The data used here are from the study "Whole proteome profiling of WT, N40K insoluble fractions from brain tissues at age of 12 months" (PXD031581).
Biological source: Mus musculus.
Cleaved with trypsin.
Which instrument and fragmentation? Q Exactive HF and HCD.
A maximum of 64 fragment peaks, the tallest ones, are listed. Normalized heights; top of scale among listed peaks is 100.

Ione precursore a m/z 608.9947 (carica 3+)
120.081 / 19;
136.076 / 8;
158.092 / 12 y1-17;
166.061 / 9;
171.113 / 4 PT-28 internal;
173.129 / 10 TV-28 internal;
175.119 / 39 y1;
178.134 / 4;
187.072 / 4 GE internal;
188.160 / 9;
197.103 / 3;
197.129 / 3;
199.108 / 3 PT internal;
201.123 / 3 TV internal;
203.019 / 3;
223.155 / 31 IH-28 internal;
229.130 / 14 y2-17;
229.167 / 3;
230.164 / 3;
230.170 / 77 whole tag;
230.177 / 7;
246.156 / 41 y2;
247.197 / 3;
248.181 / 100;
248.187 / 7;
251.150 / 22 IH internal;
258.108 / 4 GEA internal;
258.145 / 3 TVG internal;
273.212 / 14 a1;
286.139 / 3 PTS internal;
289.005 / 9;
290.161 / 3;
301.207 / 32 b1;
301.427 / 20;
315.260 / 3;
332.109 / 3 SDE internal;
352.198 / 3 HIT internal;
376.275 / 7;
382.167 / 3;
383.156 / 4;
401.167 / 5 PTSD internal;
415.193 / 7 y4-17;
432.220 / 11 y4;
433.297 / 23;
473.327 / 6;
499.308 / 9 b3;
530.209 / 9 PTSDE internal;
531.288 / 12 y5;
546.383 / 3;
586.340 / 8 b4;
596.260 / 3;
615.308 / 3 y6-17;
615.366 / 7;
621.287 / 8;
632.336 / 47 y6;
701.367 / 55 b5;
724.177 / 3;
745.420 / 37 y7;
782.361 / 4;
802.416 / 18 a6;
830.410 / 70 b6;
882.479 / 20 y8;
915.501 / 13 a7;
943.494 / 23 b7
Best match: [+229.1629]-APTSDEIHITVGEAR
Probability: 99%
Other contenders: none
Modified residues: a TMT 6/10/11-plex tag on the N-terminus | Theoretical neutral mass: 1823.9580 Da | Intensity explained: 70% | Backbone bonds with an ion: 12 of 14 | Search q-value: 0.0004 | Source protein: Protein kinase C gamma type (Prkcg, P63318) | Measured neutral mass: 1823.962 Da | Order not shown by the fragments: P2-T3, G12-E13